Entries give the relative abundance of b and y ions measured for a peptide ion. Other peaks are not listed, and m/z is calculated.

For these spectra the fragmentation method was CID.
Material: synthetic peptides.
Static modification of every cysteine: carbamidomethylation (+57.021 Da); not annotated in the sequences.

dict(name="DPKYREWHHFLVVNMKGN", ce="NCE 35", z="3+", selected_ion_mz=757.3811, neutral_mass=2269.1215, mzs=[698.831,976.983,625.297,741.377,854.441,874.482,911.463,804.907,1021.550,579.808,662.329,563.261,965.481,975.468,1041.031,1112.527,789.389,805.898,1069.541], intensities=[100,80,60,60,60,60,60,50,50,40,40,20,20,20,20,20,10,10,10], ion=["b10²⁺","b15²⁺","b9²⁺","y12²⁺","b13²⁺","y8","b14²⁺","b12²⁺","y9","y10²⁺","y6","y5","y15²⁺","b7","b16²⁺","b8","b6","y13²⁺","b17²⁺"])

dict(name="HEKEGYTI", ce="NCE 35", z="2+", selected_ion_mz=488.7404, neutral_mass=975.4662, mzs=[423.193,744.331,839.415,710.372,233.150,267.109,453.234,372.669,845.379,396.213,581.268,395.204,524.246,582.277], intensities=[100,93,85,81,59,48,37,30,19,15,11,7,7,7], ion=["b7²⁺","b6","y7","y6","y2","b2","y4","b6²⁺","b7","y3","b5","b3","b4","y5"])

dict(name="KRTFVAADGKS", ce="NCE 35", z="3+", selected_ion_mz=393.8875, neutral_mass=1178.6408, mzs=[445.248,387.735,548.267,316.698,477.230,291.166,406.193,537.806,352.216,274.637,632.388,473.759,239.119,267.163,533.319,143.105,526.280,703.425,285.203,647.336,203.600,234.145,324.172,386.251,889.489,946.510,774.462], intensities=[100,97,97,74,69,48,47,42,27,17,17,16,10,8,8,7,7,7,3,3,2,2,2,2,2,2,1], ion=["b8²⁺","b7²⁺","y6","b5²⁺","y5","y3","y4","b10²⁺","b6²⁺","y6²⁺","b5","b9²⁺","y5²⁺","b4²⁺","b4","b2²⁺","y10²⁺","b6","b2","y7","y4²⁺","y2","y7²⁺","b3","b8","b9","b7"])

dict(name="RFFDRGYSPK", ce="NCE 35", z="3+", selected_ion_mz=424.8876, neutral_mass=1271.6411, mzs=[515.249,354.195,566.272,563.775,471.733,361.690,226.126,244.166,551.282,390.201,558.777,147.113,331.198,451.245,485.243], intensities=[100,16,14,9,7,5,4,3,3,2,2,1,1,1,1], ion=["b8²⁺","y6²⁺","b4","b9²⁺","b7²⁺","b5²⁺","b3²⁺","y2","y5","b6²⁺","y9²⁺","y1","y3","b3","y8²⁺"])

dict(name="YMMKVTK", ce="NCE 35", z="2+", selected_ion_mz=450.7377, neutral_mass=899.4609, mzs=[606.364,295.111,737.405,754.363,475.324,347.229,369.206,653.315,147.113,248.160,554.247,426.152,303.686], intensities=[100,19,18,10,8,5,5,5,4,4,3,2,1], ion=["y5","b2","y6","b6","y4","y3","y6²⁺","b5","y1","y2","b4","b3","y5²⁺"])

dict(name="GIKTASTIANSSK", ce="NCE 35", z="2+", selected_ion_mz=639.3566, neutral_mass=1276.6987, mzs=[979.505,807.421,878.458,506.257,610.846,772.456,720.389,471.293,843.493,619.341,1131.600,435.220,299.208,957.536,1044.568,400.255,321.177,558.325,659.372,566.304,234.145,522.788,554.304,386.732,479.272,490.256,422.250], intensities=[100,95,77,43,34,31,29,28,27,25,25,18,16,16,16,14,13,11,11,8,7,7,4,2,2,2,1], ion=["y10","y8","y9","y5","y12²⁺","b8","y7","b5","b9","y6","b12","y4","b3","b10","b11","b4","y3","b6","b7","b12²⁺","y2","b11²⁺","y11²⁺","b8²⁺","b10²⁺","y10²⁺","b9²⁺"])

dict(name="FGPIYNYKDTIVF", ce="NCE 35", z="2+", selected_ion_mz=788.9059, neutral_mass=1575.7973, mzs=[692.340,1312.657,706.366,686.861,656.832,578.297,999.515,1162.578,415.234,855.404,265.155,600.290,983.499,1199.573,722.408,715.372,885.472,443.239,638.335,1098.526,1411.726,302.150,1429.736,479.286,581.793,549.766,594.313,1275.662,500.261,361.708,1372.715], intensities=[100,92,62,55,48,40,31,31,23,21,20,19,16,16,15,14,12,10,10,8,7,5,5,4,4,3,3,3,2,1,1], ion=["b6","b11","b12²⁺","y11²⁺","b11²⁺","b5","y8","y9","b4","b7","y2","b10²⁺","b8","b10","y6","y12²⁺","y7","y7²⁺","y10²⁺","b9","b12","b3","y12","y4","y9²⁺","b9²⁺","y5","y10","y8²⁺","y6²⁺","y11"])

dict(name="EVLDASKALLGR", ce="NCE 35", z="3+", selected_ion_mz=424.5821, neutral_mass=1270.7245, mzs=[345.224,465.772,408.259,232.140,522.314,372.740,458.309,229.118,265.176,173.116,529.346,329.224,175.119,229.658,457.229,342.202,528.266,571.848,464.261,520.803], intensities=[100,85,63,60,46,45,22,19,16,12,12,7,4,4,3,2,2,2,1,1], ion=["y3","y9²⁺","y8²⁺","y2","y10²⁺","y7²⁺","y4","b2","y5²⁺","y3²⁺","y5","y6²⁺","y1","y4²⁺","b4","b3","b5","y11²⁺","b9²⁺","b10²⁺"])